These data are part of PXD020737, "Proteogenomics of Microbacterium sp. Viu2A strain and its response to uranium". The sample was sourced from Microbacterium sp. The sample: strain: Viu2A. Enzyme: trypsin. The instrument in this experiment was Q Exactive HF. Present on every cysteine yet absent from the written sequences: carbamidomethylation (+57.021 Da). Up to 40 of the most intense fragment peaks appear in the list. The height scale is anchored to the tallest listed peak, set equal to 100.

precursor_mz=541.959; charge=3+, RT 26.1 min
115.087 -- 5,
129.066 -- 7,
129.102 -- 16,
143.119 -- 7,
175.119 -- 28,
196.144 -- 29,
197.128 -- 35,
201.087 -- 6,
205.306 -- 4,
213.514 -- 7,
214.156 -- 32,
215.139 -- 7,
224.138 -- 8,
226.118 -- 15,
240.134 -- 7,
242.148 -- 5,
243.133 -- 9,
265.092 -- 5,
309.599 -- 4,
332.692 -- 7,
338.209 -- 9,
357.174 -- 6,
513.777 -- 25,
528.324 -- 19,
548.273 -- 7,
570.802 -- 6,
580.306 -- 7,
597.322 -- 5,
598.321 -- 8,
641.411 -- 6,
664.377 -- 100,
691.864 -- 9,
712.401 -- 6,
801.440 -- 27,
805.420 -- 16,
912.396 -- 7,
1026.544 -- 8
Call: QILENPQHPYTKR (0.98)
PTMs: none
Calculated mass: 1622.8529 Da
Bonds covered: 6 of 12
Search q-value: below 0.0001
Measured neutral mass: 1622.855 Da
Residues whose order the peaks leave open: Q1-I2, L3-E4, P6-Q7, P9-K12
Peak identities: 175.119: y1, 214.156: a2, 215.139: int LE-CO, 224.138: b2-H2O, 226.118: int PQ, 242.148: b2, 243.133: int LE, 332.692: y5++, 338.209: b3-NH3, 357.174: int LEN, 513.777: y8++, 570.802: y9++, 580.306: b5-H2O, 598.321: b5, 664.377: y5, 691.864: y11++, 801.440: y6, 805.420: b7-H2O, 1026.544: y8